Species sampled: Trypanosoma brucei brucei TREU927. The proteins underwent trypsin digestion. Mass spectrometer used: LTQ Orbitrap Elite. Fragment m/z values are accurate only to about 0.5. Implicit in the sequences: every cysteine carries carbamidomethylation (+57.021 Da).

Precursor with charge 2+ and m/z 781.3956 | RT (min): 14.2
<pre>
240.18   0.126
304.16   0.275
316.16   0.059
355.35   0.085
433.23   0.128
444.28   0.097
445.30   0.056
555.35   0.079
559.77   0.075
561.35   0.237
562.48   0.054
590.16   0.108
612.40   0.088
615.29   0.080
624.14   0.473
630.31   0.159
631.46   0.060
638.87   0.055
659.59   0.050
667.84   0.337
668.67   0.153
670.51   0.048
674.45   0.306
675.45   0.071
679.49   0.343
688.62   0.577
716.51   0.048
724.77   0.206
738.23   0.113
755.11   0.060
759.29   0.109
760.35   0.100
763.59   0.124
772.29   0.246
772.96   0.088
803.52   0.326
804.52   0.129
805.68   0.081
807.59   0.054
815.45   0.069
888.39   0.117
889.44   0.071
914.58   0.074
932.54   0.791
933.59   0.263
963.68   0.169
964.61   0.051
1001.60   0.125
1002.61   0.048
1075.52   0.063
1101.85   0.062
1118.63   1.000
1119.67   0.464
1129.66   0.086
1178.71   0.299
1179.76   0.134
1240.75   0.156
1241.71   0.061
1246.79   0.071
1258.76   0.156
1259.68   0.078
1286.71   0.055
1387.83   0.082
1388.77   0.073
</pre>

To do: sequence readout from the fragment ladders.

The neutral mass of the precursor (m/z 781.3956, 2+) is 1560.777 Da.

y series, C-terminal residue first, counted from water plus a proton (19.018):
y2 304.16: +285.14 = a gap that may be E + R, or V + W (this step gives no order)
y3 433.23: +129.07 = E
y4 561.35: +128.12 = K/Q
y5 674.45: +113.10 = L/I
y6 803.52: +129.07 = E
y7 932.54: +129.02 = E
y8 1118.63: +186.09 = W
y9 1246.79: +128.16 = K/Q
Remaining mass between the last y ion and MH+: 314.99 = a gap that may be E + W (this step gives no order)

Beginning at a proton (1.007), read the b ions from the N-terminus:
b? 316.16: +315.15 = a gap that may be E + W (this step gives no order)
b? 444.28: +128.12 = K/Q
b? 630.31: +186.03 = W
b? 759.29: +128.98 = E
b? 888.39: +129.10 = E
b? 1001.60: +113.21 = L/I
b? 1129.66: +128.06 = K/Q
b? 1258.76: +129.10 = E
b? 1387.83: +129.07 = E
From the last b ion to the whole peptide (MH+, less water): 155.94 = R

The steps fix {315.15}(K/Q)WEEL(K/Q)EER, where a mass stands for residues that they leave open. Any L could be I.

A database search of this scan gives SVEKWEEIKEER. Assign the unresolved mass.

SVE accounts for the 315.15 gap (calc. 315.143).
Peptide mass: 1560.778 Da (calculated).

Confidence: 99%
Peak identities:
  304.16 y2
  433.23 y3
  561.35 y4
  674.45 y5
  803.52 y6
  932.54 y7
  1118.63 y8
  559.77 y8 2+
  1246.79 y9
  624.14 y9 2+
  688.62 y10 2+
  738.23 y11 2+
  316.16 b3
  444.28 b4
  630.31 b5
  759.29 b6
  888.39 b7
  1001.60 b8
  1129.66 b9
  1258.76 b10
  1387.83 b11
  914.58 y7-H2O
  679.49 y10-H2O 2+
  612.40 b5-H2O
  1240.75 b10-H2O
  772.29 precursor-H2O 2+
  562.48 y4 isotope
  631.46 b5 isotope
  675.45 y5 isotope
  804.52 y6 isotope
  889.44 b7 isotope
  933.59 y7 isotope
  1002.61 b8 isotope
  1119.67 y8 isotope
  1259.68 b10 isotope
  1388.77 b11 isotope